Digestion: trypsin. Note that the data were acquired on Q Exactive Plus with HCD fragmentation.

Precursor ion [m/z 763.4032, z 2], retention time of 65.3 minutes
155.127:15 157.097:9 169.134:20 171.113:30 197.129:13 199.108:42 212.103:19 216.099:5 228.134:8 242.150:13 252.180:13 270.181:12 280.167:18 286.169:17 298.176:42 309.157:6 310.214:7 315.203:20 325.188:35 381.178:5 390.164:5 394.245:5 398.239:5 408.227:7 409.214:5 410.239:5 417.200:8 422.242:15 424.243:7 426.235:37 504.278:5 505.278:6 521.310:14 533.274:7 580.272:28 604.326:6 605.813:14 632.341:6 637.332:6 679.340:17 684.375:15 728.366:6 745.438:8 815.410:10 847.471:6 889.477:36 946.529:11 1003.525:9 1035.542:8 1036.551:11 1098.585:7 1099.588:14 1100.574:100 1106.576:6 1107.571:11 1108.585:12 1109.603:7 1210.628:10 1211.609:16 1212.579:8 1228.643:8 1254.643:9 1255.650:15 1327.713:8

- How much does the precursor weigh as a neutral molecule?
  The expression (m/z − 1.00728) × 2 evaluates to 1524.792 Da.

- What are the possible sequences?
  TPVQPNPIVYMMK[Label:13C(6)15N(2)]
How sure: very strong, 99%
Alternative assignments: -

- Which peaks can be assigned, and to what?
  y9+ = 1100.57, b2+ = 199.11, b3+ = 298.18, b4+ = 426.24, y7+ = 889.48, int. PVQ = 325.19, a2+ = 171.11, y4+ = 580.27, int. PV-CO = 169.13, int. PN = 212.10, b3-H2O+ = 280.17, y2+ = 286.17, y5+ = 679.34, y10-NH3+ = 1211.61, int. PVQP = 422.24, y1+ = 155.13, int. PNPIVY = 684.38, int. PNPIV = 521.31, int. PV = 197.13, a3+ = 270.18, b9+ = 946.53, y8+ = 1003.53, int. VQ = 228.13, y11+ = 1327.71, y10+ = 1228.64, int. PIV = 310.21, b4-H2O+ = 408.23, b10+ = 1109.60, b5-H2O+ = 505.28, b6+ = 637.33, int. PNP = 309.16, b8+ = 847.47, a4+ = 398.24, b4-NH3+ = 409.21

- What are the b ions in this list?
  b2, b3, b4, b6, b8, b9 and b10.

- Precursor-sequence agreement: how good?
  The m/z calculates to 763.4035, so the error is -0.4 ppm.